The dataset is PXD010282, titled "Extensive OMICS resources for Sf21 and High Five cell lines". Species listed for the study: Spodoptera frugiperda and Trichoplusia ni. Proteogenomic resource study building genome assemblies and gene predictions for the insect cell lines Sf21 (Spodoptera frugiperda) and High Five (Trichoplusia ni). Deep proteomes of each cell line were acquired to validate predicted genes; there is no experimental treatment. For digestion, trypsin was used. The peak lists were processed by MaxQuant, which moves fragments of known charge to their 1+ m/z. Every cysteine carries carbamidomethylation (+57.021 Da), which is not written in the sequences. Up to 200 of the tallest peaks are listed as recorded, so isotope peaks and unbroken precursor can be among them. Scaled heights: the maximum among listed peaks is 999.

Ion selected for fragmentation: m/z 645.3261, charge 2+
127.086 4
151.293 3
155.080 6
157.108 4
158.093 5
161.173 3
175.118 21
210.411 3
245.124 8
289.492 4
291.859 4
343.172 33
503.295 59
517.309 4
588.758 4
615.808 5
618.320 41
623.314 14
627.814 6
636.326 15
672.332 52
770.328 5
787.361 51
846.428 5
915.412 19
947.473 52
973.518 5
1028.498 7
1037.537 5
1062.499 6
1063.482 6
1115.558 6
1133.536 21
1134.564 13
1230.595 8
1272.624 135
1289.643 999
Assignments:
* 175.118 = y(1) +R
* 503.295 = y(4) +QLS
* 618.320 = y(5) +D
* 846.428 = y(7) +LD
* 947.473 = y(8) +T
* 1062.499 = y(9) +D
* 1133.536 = y(10) +A
* 343.172 = b(3) +RAD
* 672.332 = b(6) +TLD
* 787.361 = b(7) +D
* 915.412 = b(8) +Q
* 1028.498 = b(9) +L
* 157.108 = y(1)-H2O
* 158.093 = y(1)-NH3
* 245.124 = y(2)-NH3
* 770.328 = b(7)-NH3
* 636.326 = precursor-H2O^2
* 1289.643 = precursor
Peptide candidates:
* RADTLDDQLSR (confidence 0.99)
Theoretical neutral mass: 1288.6371 Da
Mass error: +0.4 ppm
Share of listed intensity explained: 86%
Backbone bonds with an ion: 9 of 10
Source protein: BRCA2-interacting transcriptional repressor EMSY (LOC113493186, A0A7E5VEX5)
Position in protein: 999-1009
Measured neutral mass: 1288.638 Da